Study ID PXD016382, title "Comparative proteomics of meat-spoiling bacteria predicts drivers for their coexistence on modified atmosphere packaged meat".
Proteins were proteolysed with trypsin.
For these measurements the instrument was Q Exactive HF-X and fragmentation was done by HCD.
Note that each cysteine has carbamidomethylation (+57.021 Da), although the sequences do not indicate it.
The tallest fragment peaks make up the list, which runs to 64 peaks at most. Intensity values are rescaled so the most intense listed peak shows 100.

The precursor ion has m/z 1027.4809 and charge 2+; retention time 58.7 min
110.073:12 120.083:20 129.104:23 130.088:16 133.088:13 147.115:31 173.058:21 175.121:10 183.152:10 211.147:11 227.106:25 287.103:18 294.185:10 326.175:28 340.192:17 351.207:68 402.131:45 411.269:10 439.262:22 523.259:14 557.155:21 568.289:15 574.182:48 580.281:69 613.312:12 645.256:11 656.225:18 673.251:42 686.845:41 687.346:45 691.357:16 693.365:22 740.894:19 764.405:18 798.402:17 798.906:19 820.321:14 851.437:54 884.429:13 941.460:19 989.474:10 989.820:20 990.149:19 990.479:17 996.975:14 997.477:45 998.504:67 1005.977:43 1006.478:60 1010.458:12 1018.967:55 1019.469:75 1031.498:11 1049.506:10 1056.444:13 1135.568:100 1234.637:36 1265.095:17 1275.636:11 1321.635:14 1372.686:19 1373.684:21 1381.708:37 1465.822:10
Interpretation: (+43.01)-ENGDDVFVHFSAIGGDGFK
Assignment confidence: 0.90
PTMs: carbamylation on the N-terminus
Molecular formula: C91H128N24O31
Calculated monoisotopic mass: 2052.9177 Da
Error: +14.4 ppm
Cleavages seen: 16 of 18
Measured neutral mass: 2052.947 Da
Stretches of unproven order: G3-D4, G15-D16
Assigned peaks: 110.073 -> immonium H | 120.083 -> immonium F | 129.104 -> y1-H2O | 130.088 -> y1-NH3 | 147.115 -> y1 | 173.058 -> b1 | 287.103 -> b2 | 294.185 -> y2 | 351.207 -> y3 | 402.131 -> internal NGDD | 523.259 -> y5 | 557.155 -> b5-NH3 | 568.289 -> y11 2+ | 574.182 -> b5 | 580.281 -> y6 | 645.256 -> a6 | 656.225 -> b6-NH3 | 673.251 -> b6 | 691.357 -> y13 2+ | 693.365 -> y7 | 740.894 -> y14 2+ | 764.405 -> y8 | 798.402 -> y15 2+ | 798.906 -> y15 2+ isotope | 820.321 -> b7 | 851.437 -> y9 | 884.429 -> y17 2+ | 941.460 -> y18 2+ | 998.504 -> y10 | 1018.967 -> precursor-NH3 2+ | 1019.469 -> precursor-NH3 2+ isotope | 1056.444 -> b9 | 1135.568 -> y11 | 1234.637 -> y12 | 1381.708 -> y13